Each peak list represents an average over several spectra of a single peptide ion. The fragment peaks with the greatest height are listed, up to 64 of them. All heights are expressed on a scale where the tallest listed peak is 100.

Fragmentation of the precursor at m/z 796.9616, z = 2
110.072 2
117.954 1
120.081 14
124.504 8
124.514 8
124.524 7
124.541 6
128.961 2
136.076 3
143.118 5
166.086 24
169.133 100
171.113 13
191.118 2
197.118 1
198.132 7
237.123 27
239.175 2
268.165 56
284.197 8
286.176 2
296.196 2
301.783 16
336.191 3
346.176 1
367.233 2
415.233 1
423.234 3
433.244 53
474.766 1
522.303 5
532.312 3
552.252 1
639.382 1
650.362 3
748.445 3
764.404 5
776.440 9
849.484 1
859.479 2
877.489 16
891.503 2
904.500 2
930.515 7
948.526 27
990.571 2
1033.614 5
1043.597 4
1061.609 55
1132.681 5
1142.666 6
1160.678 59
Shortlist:
  VAILNGAHTALVPVAF, very high
Chemical formula: C75H121N19O19
Calculated mass: 1591.9086 Da
Species: Escherichia coli
Order taken from the database: V1-A2, L4-A7
Labelled peaks:
mz,ion
1160.678,b12
268.165,int PVA
1061.609,b11
433.244,y4
948.526,b10
237.123,y2
166.086,y1
877.489,b9
120.081,immonium F
171.113,b2
776.440,b8
284.197,b3
930.515,b10-H2O
1142.666,b12-H2O
1132.681,a12
522.303,b11-H2O++
143.118,a2
1033.614,a11
1043.597,b11-H2O
423.234,int HTAL
748.445,a8
532.312,y5
336.191,y3
296.196,int VPV
859.479,b9-H2O
110.072,immonium H
367.233,int VPVA
286.176,int TAL
474.766,b10++
639.382,b7
849.484,a9
415.233,y4-H2O

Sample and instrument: Species sampled: Escherichia coli. The peptide ions were fragmented by HCD.